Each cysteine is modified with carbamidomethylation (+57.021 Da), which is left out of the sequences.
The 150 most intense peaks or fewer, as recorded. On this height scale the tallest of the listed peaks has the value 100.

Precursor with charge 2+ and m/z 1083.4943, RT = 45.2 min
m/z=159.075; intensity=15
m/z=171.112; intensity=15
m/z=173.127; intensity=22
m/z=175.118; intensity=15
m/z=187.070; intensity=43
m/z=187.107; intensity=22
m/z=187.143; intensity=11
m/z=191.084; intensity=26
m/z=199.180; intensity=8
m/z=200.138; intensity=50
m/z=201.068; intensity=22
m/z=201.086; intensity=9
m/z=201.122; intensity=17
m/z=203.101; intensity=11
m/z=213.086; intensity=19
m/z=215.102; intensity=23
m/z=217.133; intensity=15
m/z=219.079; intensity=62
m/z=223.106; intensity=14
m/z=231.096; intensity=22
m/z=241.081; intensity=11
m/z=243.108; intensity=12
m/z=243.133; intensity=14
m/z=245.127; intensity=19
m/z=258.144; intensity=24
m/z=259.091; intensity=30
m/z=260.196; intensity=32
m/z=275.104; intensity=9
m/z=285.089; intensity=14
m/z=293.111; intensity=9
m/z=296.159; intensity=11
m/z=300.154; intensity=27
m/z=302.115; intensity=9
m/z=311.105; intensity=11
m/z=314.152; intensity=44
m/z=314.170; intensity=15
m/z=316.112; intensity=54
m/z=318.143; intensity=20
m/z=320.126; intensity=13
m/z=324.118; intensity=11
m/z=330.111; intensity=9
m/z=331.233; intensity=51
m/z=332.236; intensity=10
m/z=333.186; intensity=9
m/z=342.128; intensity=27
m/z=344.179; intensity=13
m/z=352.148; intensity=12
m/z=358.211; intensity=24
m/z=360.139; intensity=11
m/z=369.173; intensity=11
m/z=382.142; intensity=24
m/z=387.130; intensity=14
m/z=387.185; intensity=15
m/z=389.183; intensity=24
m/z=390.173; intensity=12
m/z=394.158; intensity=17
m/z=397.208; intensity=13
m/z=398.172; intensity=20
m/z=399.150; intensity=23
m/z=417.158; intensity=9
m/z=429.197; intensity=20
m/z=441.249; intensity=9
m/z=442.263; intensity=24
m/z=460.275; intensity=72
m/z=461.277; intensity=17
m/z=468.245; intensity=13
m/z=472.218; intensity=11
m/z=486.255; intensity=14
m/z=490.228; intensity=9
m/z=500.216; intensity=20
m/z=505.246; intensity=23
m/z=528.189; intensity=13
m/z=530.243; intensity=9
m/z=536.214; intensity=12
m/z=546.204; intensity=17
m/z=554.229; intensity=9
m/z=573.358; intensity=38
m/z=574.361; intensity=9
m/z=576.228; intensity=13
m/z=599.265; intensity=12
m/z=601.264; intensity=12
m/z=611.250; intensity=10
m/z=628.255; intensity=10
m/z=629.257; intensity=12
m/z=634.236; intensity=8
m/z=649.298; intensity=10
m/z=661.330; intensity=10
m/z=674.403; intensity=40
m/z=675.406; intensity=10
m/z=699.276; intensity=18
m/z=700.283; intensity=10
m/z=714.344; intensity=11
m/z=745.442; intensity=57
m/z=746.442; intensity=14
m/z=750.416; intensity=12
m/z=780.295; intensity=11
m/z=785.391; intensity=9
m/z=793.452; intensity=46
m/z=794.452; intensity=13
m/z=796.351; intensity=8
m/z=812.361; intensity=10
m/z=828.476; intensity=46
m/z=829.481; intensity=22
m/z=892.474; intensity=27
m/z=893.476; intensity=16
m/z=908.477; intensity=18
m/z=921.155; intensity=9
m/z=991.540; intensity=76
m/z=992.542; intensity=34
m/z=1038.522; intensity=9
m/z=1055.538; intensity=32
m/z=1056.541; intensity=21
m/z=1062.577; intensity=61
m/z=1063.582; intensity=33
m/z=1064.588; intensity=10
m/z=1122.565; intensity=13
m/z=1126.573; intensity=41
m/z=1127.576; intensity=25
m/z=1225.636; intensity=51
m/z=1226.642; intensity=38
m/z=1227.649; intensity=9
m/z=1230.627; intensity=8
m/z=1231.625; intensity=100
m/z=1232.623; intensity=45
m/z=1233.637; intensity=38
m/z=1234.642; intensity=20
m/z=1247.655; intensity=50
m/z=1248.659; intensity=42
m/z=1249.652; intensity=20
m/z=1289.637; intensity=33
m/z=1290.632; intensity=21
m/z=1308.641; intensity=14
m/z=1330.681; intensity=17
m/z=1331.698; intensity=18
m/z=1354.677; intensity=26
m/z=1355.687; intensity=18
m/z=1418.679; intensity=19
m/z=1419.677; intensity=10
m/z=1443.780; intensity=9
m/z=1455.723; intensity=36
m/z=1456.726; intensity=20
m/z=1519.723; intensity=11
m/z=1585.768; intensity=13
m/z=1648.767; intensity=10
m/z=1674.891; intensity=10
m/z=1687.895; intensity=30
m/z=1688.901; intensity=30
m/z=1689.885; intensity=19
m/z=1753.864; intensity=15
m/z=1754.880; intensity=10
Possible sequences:
1) MSIGEETEYAYM(ox)ATIEALK - confident
Mods: oxidation on M12; Formula: C94H148N20O34S2; Calculated monoisotopic mass: 2164.9908 Da; Cleavages seen: 15 of 18; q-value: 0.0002; Protein: 3-oxoacyl-[acyl-carrier-protein] synthase 1 (Fjoh_1106, A5FKY0); Taxon: Flavobacterium johnsoniae; Neutral mass: 2164.974 Da; Order not shown by the fragments: M1-S2, I3-G4, L18-K19
Peak identities:
m/z 260.196: y2
m/z 331.233: y3
m/z 460.275: y4
m/z 573.358: y5
m/z 674.403: y6
m/z 745.442: y7
m/z 892.474: y8
m/z 1055.538: y9
m/z 1126.573: y10
m/z 1289.637: y11
m/z 1418.679: y12
m/z 1519.723: y13
m/z 1648.767: y14
m/z 219.079: b2
m/z 389.183: b4
m/z 442.263: y4-H2O
m/z 828.476: y8-CH4SO
m/z 991.540: y9-CH4SO
m/z 1062.577: y10-CH4SO
m/z 1225.636: y11-CH4SO
m/z 1354.677: y12-CH4SO
m/z 1455.723: y13-CH4SO
m/z 201.068: b2-H2O
m/z 314.152: b3-H2O
m/z 500.216: b5-H2O
m/z 629.257: b6-H2O
m/z 191.084: a2
m/z 258.144: internal-SIG
m/z 296.159: internal-IEA-H2O
m/z 300.154: internal-IGE
m/z 302.115: internal-M(ox)AT-H2O
m/z 314.170: internal-IEA
m/z 316.112: internal-GEE
m/z 320.126: internal-M(ox)AT
m/z 342.128: internal-EET-H2O
m/z 344.179: internal-TIE
m/z 360.139: internal-EET
m/z 382.142: internal-AYM(ox)
m/z 387.185: internal-SIGE
m/z 394.158: internal-TEY
m/z 398.172: internal-YAY
m/z 417.158: internal-GEET
m/z 429.197: internal-IGEE
m/z 332.236: y3 M+1
m/z 461.277: y4 M+1
m/z 574.361: y5 M+1
m/z 675.406: y6 M+1
m/z 746.442: y7 M+1
m/z 829.481: y8-CH4SO M+1
m/z 893.476: y8 M+1
m/z 992.542: y9-CH4SO M+1
m/z 1056.541: y9 M+1
m/z 1063.582: y10-CH4SO M+1
m/z 1064.588: y10-CH4SO M+2
m/z 1127.576: y10 M+1
m/z 1226.642: y11-CH4SO M+1
m/z 1227.649: y11-CH4SO M+2
m/z 1290.632: y11 M+1
m/z 1355.687: y12-CH4SO M+1
m/z 1419.677: y12 M+1
m/z 1456.726: y13-CH4SO M+1

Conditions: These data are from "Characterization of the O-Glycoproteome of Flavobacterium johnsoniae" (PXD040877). Organism(s): Flavobacterium johnsoniae UW101. Sample conditions: strain: UW101; material: soluble fraction; extract: SDS-PAGE gel bands, trypsin digest. Digestion protease: trypsin. For these measurements the instrument was Orbitrap Fusion Lumos.